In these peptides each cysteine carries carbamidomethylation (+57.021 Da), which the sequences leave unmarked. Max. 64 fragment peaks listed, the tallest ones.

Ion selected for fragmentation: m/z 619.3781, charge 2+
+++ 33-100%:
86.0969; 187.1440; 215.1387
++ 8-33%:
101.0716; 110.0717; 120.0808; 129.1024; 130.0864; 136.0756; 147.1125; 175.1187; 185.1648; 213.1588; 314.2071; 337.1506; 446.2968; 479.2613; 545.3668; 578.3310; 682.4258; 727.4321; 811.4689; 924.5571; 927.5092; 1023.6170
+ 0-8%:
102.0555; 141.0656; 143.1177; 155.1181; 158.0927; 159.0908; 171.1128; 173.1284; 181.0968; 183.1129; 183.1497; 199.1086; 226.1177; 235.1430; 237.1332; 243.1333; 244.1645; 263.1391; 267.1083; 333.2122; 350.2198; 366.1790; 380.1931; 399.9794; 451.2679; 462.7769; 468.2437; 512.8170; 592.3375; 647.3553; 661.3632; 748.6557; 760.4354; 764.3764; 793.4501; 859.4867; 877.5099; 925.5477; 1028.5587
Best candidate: TIVIEHVLSVK
How sure: 99%
Chemical formula: C57H100N14O16
Monoisotopic mass: 1236.7442 Da
Intensity explained: 67%
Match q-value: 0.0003
Source protein: Eukaryotic translation initiation factor 3 subunit B (PF3D7_0517700, Q8I3T1)
Protein positions: 701-711
Measured neutral mass: 1236.742 Da
Fragment assignments:
imm. L/I 86.0969
imm. E 102.0555
imm. H 110.0717
y1-18 129.1024
y1-17 130.0864
y1 147.1125
int(IV-28) 185.1648
a2 187.1440
int(IV) 213.1588
b2 215.1387
int(HV) 237.1332
int(IE) 243.1333
int(EH) 267.1083
b3 314.2071
y3 333.2122
int(HVL) 350.2198
int(EHV) 366.1790
int(IEH) 380.1931
y4 446.2968
y8^2+ 462.7769
int(VIEH) 479.2613
y5 545.3668
y6 682.4258
y7-18 793.4501
y7 811.4689
y8 924.5571
y9 1023.6170

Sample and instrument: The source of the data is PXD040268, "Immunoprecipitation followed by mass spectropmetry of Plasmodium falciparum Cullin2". Source organism: Plasmodium falciparum 3D7. Recorded for this sample: material: asexual blood-stage parasites (saponin-isolated); genotype: PfCullin-2-cDDHA knock-in (HA-tagged); treatment: bait PfCullin-2-HA; extract: anti-HA immunoprecipitate. Protease for the digest: trypsin. Instrument = Q Exactive HF; fragmentation = HCD.